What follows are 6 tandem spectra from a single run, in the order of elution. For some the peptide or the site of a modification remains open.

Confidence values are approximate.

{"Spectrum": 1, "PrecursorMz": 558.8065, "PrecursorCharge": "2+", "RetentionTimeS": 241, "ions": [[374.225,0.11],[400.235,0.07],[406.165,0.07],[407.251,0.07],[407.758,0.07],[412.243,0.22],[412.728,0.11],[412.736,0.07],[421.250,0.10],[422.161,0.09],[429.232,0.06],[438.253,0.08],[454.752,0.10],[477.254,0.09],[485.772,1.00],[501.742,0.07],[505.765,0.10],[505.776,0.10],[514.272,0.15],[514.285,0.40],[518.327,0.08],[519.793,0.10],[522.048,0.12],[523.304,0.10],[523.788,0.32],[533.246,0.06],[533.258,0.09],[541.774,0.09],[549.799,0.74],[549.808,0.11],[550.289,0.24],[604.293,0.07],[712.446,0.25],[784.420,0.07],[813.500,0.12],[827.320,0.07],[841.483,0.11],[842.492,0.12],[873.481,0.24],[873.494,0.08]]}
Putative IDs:
1. KDRIAKEEGA, high, 99%
Molecular formula: C46H81N15O17; Monoisotopic mass: 1115.5935 Da; Mass error: +4.4 ppm; Matched intensity: 64%; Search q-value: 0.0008
Identified fragments: 533.258 = y5+ | 604.293 = y6+ | 873.481 = y8+ | 400.235 = b3+ | 712.446 = b6+ | 841.483 = b7+ | 421.250 = b7++ | 485.772 = b8++ | 514.285 = b9++ | 412.243 = b7-H2O++ | 412.736 = b7-NH3++ | 477.254 = b8-NH3++ | 505.765 = b9-NH3++ | 813.500 = a7+ | 549.799 = prec-H2O++ | 550.289 = prec-NH3++ | 842.492 = b7+ 13C

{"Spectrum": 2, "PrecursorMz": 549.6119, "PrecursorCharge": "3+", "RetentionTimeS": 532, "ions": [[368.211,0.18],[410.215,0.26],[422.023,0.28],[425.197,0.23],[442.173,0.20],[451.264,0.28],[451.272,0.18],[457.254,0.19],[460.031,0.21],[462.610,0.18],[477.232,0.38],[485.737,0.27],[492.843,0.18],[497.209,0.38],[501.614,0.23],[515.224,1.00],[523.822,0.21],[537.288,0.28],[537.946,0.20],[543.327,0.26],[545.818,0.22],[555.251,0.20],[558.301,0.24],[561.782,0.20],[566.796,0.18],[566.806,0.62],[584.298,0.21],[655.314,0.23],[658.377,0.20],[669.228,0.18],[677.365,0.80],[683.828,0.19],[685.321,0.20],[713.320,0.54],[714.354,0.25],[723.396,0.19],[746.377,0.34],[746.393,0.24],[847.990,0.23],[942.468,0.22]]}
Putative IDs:
1. ERGGDPTKEPEPVVH, fairly high, 90%
Molecular formula: C70H111N21O25; Monoisotopic mass: 1645.8060 Da; Mass error: +4.8 ppm; Matched intensity: 40%; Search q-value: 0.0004
Identified fragments: 451.264 = y4+ | 677.365 = y6+ | 566.806 = y10++ | 515.224 = b5+ | 713.320 = b7+ | 485.737 = b9++ | 746.377 = b14++ | 558.301 = y10-NH3++ | 497.209 = b5-H2O+

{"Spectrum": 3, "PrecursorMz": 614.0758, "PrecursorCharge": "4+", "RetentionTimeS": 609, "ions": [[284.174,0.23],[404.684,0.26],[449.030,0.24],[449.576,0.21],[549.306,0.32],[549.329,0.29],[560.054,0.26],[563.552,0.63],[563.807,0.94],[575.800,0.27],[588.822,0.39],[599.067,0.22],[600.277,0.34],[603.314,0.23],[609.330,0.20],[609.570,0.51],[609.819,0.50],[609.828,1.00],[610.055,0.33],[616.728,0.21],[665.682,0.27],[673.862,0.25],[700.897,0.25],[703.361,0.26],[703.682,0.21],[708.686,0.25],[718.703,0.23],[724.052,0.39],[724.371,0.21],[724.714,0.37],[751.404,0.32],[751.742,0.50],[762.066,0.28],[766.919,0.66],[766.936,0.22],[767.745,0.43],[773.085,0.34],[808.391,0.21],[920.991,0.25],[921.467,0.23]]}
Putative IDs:
1. TTKQSFDLSVKAQYKKNSDKH, fairly high, 90%
Molecular formula: C107H173N31O35; Monoisotopic mass: 2452.2710 Da; Mass error: +1.2 ppm; Matched intensity: 50%; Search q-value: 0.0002
Identified fragments: 284.174 = y2+ | 600.277 = y5+ | 609.819 = y10++ | 673.862 = y11++ | 449.576 = y11+++ | 766.919 = y13++ | 549.306 = y14+++ | 665.682 = y17+++ | 563.552 = y19++++ | 808.391 = b7+ | 921.467 = b8+ | 724.052 = b19+++ | 609.330 = b11-H2O++ | 609.828 = b11-NH3++ | 609.570 = prec-H2O++++ | 563.807 = y19++++ 13C

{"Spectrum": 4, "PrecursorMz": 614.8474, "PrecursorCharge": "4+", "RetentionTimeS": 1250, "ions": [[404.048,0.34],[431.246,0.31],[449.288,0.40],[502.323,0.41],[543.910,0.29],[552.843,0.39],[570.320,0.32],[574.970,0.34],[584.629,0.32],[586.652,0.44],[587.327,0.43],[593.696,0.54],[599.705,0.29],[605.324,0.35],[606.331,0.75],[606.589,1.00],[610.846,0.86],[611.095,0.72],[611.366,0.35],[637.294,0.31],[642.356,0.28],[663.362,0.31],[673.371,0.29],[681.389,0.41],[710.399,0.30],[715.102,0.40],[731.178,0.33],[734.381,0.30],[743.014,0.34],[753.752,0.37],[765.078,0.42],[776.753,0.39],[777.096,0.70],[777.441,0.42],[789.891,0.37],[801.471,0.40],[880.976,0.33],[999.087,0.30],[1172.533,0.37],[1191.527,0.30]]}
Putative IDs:
1. KAGLKEAPENWQTPKIYLKNK, low, 60%
Identified fragments: 502.323 = y8++ | 552.843 = y9++ | 776.753 = y20+++ | 681.389 = b7-NH3+

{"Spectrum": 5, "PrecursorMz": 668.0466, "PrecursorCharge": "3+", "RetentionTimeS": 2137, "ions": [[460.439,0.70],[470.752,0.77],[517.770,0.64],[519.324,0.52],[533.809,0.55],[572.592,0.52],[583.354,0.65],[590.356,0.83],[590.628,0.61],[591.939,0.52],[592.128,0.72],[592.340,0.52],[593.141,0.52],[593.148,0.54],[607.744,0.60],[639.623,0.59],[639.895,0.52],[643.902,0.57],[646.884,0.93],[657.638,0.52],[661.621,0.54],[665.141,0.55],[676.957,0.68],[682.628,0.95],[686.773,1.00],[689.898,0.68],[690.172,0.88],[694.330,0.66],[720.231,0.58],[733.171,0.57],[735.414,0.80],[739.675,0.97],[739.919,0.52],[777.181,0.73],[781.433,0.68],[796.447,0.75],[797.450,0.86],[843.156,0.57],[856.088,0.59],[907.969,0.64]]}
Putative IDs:
1. LRNGSVSRVPVLVESRSF, fairly high, 90%
Molecular formula: C87H148N28O26; Monoisotopic mass: 2001.1120 Da; Mass error: +3.0 ppm; Matched intensity: 12%; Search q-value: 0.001
Identified fragments: 781.433 = y14++ | 533.809 = b10++ | 583.354 = b11++ | 639.895 = b12++ | 797.450 = b15++

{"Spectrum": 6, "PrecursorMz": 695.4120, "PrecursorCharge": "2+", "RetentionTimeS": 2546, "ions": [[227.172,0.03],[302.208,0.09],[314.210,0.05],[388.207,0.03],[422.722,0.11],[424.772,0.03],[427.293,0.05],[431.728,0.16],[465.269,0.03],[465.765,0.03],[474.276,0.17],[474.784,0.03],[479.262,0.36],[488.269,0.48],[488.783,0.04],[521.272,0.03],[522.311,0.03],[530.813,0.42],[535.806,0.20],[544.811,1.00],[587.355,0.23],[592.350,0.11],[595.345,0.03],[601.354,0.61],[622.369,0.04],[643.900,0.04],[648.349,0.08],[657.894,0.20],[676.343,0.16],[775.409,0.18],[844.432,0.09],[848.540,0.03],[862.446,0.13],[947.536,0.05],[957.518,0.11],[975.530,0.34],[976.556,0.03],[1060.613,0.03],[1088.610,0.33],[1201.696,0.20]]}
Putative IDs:
1. [-17.0265]-QELKGHVSIILLG, high, 99%
Molecular formula: C64H108N16O18; Monoisotopic mass: 1388.8028 Da; Mass error: +4.8 ppm; Matched intensity: 81%; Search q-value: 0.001
Identified fragments: 302.208 = y3+ | 676.343 = b6+ | 775.409 = b7+ | 388.207 = b7++ | 862.446 = b8+ | 431.728 = b8++ | 975.530 = b9+ | 488.269 = b9++ | 1088.610 = b10+ | 544.811 = b10++ | 1201.696 = b11+ | 601.354 = b11++ | 657.894 = b12++ | 521.272 = b5-H2O+ | 844.432 = b8-H2O+ | 422.722 = b8-H2O++ | 957.518 = b9-H2O+ | 479.262 = b9-H2O++ | 535.806 = b10-H2O++ | 592.350 = b11-H2O++ | 648.349 = a6+ | 947.536 = a9+ | 1060.613 = a10+ | 314.210 = internal SII | 427.293 = internal SIIL

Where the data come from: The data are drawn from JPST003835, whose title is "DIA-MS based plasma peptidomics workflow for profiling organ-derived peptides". Taxonomy: Mus musculus. Endogenous peptide extraction from mouse plasma (6 µL equivalent) and organs (400 µg equivalent); timsTOF HT LC-MS with DDA and DIA acquisition; some liver DDA runs compare precursor charge ranges 1-5 and 2-5. Conditions of this sample: material: liver; extract: endogenous peptide extract. No digest: the peptides were measured without adding a protease. Tandem mass spectra were obtained on timsTOF HT.